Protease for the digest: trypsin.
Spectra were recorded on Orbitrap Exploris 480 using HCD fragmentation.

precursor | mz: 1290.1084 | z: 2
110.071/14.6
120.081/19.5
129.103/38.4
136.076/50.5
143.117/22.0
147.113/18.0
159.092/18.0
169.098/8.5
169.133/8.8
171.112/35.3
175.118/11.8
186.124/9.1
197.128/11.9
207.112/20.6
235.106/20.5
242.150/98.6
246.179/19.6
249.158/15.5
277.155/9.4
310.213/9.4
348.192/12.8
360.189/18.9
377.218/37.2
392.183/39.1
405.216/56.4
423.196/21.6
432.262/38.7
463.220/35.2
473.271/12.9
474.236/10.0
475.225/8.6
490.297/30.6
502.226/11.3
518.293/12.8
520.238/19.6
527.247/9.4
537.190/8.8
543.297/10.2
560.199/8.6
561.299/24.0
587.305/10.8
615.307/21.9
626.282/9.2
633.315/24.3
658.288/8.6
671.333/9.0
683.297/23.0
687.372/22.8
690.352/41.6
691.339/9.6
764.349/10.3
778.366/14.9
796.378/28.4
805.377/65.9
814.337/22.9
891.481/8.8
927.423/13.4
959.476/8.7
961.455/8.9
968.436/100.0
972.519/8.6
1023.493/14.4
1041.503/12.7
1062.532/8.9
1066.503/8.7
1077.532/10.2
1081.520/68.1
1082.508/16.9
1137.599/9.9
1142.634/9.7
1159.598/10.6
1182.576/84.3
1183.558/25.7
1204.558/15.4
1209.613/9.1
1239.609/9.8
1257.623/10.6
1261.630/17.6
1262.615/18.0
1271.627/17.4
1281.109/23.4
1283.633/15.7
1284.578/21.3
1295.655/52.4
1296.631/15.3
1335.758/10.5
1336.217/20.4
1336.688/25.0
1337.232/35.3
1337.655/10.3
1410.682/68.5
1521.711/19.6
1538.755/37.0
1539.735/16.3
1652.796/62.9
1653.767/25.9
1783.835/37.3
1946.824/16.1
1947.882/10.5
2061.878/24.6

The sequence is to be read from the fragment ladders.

The precursor is at m/z 1290.1084, its charge is 2+, and its neutral mass is 2578.202 Da.

y ions in order from the C-terminus, measured from water plus a proton (19.018):
y1 147.113: +128.095 = K
y2 246.179: +99.066 = V
y3 432.262: +186.083 = W
y4 561.299: +129.037 = E
y5 690.352: +129.053 = E
y6 805.377: +115.025 = D
y7 968.436: +163.059 = Y
y8 1081.520: +113.084 = L/I
y9 1182.576: +101.056 = T
y10 1295.655: +113.079 = L/I
y11 1410.682: +115.027 = D
y12 1538.755: +128.073 = Q
y13 1652.796: +114.041 = N
y14 1783.835: +131.039 = M
MH+ minus the last y ion: 795.37 = a gap (residues unknown)

Start at 1.007 (a proton) and follow the b series from the N-terminus:
b2 171.112: +170.105 = a mass that would fit A + V, or G + L/I
b3 242.150: +71.038 = A
b4 405.216: +163.066 = Y
b5 518.293: +113.077 = L/I
b6 633.315: +115.022 = D
b7 796.378: +163.063 = Y
b8 927.423: +131.045 = M

Partial sequence: <170.105>AYLDYMNQDLTLYDEEWVK. L stands for leucine or isoleucine, which have the same mass.

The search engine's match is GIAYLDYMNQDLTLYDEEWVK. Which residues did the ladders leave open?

GI accounts for the 170.105 gap (calc. 170.106).
Its calculated mass is 2578.194 Da, and the precursor gives 2578.202.

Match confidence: 0.99
Fragment assignments:
- 147.113: y1
- 246.179: y2
- 432.262: y3
- 561.299: y4
- 690.352: y5
- 805.377: y6
- 968.436: y7
- 1081.520: y8
- 1182.576: y9
- 1295.655: y10
- 1410.682: y11
- 1538.755: y12
- 1652.796: y13
- 1783.835: y14
- 2061.878: y16
- 171.112: b2
- 242.150: b3
- 405.216: b4
- 518.293: b5
- 633.315: b6
- 796.378: b7
- 927.423: b8
- 1284.578: b11
- 129.103: y1-18
- 543.297: y4-18
- 1521.711: y12-17
- 615.307: b6-18
- 778.366: b7-18
- 143.117: a2
- 377.218: a4
- 1281.109: precursor-18^2+
- 207.112: int. AY-28
- 235.106: int. AY
- 249.158: int. YL-28
- 277.155: int. YL
- 348.192: int. IAY
- 392.183: int. YLD
- 463.220: int. AYLD
- 560.199: int. DEEW
- 136.076: imm. Y
- 159.092: imm. W